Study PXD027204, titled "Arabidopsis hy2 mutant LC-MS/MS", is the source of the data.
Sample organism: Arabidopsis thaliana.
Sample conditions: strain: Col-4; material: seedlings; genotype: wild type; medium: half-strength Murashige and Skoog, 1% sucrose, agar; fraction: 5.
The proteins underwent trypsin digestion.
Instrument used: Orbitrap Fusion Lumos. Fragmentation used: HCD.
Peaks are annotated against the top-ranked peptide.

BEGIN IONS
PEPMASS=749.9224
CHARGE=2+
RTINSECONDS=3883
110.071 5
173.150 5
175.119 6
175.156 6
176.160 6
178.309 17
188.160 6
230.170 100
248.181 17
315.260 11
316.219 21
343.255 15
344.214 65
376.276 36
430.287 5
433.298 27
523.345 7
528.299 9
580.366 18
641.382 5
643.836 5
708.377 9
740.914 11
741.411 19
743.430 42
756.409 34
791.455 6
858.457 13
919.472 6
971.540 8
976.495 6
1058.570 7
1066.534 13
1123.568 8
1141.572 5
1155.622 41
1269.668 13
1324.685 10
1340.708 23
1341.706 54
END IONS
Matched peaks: intact tag = 230.170; b1 = 344.214; y4 = 743.430; y8 = 1155.622; y1 = 376.276; b5 = 756.409; a1 = 316.219; p-NH3 2+ = 741.411; y3 = 580.366; y5 = 858.457; p-H2O 2+ = 740.914; b3 = 528.299; y6 = 971.540; b8 = 1123.568; y2 = 523.345; y7 = 1058.570; b6 = 919.472; b7 = 976.495; b4 = 641.382
Match: (+229.16)-NPSLDYGFK(+229.16)
Estimated probability: 0.99
Formula: C64[13C]8H109N13[15N]2O19
Error: +4.6 ppm
Explained intensity: 63%
Bonds covered: 8 of 8
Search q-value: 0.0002
Measured neutral mass: 1497.830 Da
Order not fixed by the main ion series: none